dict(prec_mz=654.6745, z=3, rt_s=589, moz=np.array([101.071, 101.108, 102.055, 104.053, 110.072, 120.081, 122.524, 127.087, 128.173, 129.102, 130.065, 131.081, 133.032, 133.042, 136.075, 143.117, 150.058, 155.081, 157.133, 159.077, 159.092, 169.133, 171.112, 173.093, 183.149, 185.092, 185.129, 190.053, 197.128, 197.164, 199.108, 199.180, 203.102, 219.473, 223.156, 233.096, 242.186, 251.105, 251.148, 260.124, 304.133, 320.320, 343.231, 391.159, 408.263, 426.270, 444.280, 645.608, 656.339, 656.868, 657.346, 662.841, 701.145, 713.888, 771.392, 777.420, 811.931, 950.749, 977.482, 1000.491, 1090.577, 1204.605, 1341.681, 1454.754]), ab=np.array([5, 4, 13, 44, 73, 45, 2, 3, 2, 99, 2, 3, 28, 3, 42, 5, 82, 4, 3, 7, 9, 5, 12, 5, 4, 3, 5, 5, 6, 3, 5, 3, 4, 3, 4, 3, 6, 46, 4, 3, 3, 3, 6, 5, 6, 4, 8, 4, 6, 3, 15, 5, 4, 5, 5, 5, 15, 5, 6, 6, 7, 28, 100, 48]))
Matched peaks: 150.058 y1 +M | 251.105 y2 +T | 242.186 b2 +KL | 343.231 b3 +T | 444.280 b4 +T | 977.482 b9 | 1090.577 b10 +L | 1204.605 b11 +N | 1341.681 b12 +H | 1454.754 b13 +L | 777.420 b14²⁺ +V | 233.096 y2-H2O | 304.133 y3-H2O | 391.159 y4-H2O | 426.270 b4-H2O | 662.841 b12-NH3²⁺ | 811.931 b15-H2O²⁺ | 101.108 a1 | 131.081 int SA-CO | 155.081 int AT-H2O | 159.077 int SA | 171.112 int TP-CO | 173.093 int AT | 185.092 int TT-H2O | 199.108 int TP | 203.102 int TT | 223.156 int HL-CO | 251.148 int HL | 260.124 int SAT | 104.053 immonium M | 110.072 immonium H | 136.075 immonium Y
Match: KLTTPTYGDLNHLVSATM
Reliability: 0.99
Other possibilities: none in contention
PTMs: none
Calculated mass: 1960.9928 Da
Precursor mass error: +4.5 ppm
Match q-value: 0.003

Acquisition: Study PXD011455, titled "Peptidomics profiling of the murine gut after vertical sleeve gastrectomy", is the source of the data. Organism: Mus musculus. The sample: extract: 80% acetonitrile supernatant, HLB solid phase extraction, reduced and alkylated peptides. Protease digestion: not performed. Spectra were acquired on Q Exactive.